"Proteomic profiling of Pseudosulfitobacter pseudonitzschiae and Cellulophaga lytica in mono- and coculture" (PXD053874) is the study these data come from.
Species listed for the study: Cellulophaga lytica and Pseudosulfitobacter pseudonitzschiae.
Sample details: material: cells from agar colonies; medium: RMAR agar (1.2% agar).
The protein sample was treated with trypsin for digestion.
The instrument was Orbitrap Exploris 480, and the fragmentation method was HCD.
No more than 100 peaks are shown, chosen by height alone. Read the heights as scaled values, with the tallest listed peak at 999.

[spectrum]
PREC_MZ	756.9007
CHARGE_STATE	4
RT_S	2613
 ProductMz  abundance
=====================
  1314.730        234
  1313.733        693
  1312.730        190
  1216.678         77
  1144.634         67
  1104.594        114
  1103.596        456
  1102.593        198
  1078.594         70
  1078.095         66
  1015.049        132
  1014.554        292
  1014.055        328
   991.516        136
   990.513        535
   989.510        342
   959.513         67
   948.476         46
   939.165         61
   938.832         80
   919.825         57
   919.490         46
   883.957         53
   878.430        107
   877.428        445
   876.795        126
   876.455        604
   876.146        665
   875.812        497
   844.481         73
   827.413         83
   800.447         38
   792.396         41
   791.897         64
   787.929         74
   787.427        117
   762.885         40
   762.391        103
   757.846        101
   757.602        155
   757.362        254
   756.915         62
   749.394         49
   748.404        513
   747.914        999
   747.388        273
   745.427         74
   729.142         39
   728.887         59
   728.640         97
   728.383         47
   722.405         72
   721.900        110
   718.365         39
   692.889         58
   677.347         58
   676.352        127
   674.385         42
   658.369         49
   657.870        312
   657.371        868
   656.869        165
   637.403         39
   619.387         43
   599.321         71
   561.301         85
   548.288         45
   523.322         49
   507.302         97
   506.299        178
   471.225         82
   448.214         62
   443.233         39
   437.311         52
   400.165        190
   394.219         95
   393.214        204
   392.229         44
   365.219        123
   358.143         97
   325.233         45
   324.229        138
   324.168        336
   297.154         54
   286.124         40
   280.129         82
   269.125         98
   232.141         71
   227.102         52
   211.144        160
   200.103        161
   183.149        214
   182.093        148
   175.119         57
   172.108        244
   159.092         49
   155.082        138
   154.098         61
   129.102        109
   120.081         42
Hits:
#1 GGPGMPEMLKPTAAIMGAGLGKDVALITDGR	firm
Mods: none; Elemental formula: C130H222N36O40S3; Calculated mass: 3023.5606 Da; Explained intensity: 23%; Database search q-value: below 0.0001; Species: Cellulophaga lytica
Ions assigned:
175.119,y1
232.141,y2
448.214,y4
561.301,y5
674.385,y6
745.427,y7
844.481,y8
959.513,y9
1144.634,y11
721.900,y15²⁺
787.427,y16²⁺
1014.055,y21²⁺
1078.095,y22²⁺
800.447,y24³⁺
875.812,y26³⁺
919.490,y27³⁺
269.125,b4
400.165,b5
791.897,b16²⁺
728.383,y7-NH3
722.405,y15²⁺ 13C
787.929,y16²⁺ 13C
792.396,b16²⁺ 13C
876.146,y26³⁺ 13C
919.825,y27³⁺ 13C
1014.554,y21²⁺ 13C
1015.049,y21²⁺ 13C2
1078.594,y22²⁺ 13C
Apparently also in the isolation window: QAPILLEAQEMLR (2+, m/z 756.42): b2 200.103, b3 297.154, b5 523.322, y4 548.288, y6 747.388, y8 989.510, y9 1102.593, y11 1312.730